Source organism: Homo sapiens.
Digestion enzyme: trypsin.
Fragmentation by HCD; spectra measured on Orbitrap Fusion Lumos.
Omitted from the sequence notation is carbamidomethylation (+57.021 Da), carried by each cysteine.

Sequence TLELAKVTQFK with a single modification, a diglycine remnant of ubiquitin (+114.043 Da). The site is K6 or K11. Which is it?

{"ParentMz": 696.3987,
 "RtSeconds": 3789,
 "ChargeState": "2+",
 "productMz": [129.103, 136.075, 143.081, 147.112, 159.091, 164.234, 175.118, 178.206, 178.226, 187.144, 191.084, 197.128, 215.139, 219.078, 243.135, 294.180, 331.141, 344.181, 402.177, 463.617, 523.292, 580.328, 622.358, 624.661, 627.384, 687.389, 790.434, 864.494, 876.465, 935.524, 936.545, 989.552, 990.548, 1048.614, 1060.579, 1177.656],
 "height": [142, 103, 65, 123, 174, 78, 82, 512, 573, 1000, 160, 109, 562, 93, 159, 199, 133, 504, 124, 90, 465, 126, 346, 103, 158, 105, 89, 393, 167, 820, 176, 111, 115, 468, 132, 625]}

y2 at 294.180, y4 at 523.292 and y5 at 622.358 will fit K6 but will not fit K11. The modified site is K6, giving TLELAK(gg)VTQFK.

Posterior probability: 0.99
Ions assigned: 129.103 is y1-H2O; 147.112 is y1; 187.144 is a2; 197.128 is b2-H2O; 215.139 is b2; 243.135 is LE internal; 294.180 is y2; 344.181 is b3; 523.292 is y4; 580.328 is y9-H2O²⁺; 622.358 is y5; 687.389 is prec-H2O²⁺; 864.494 is y6; 935.524 is y7; 1048.614 is y8; 1177.656 is y9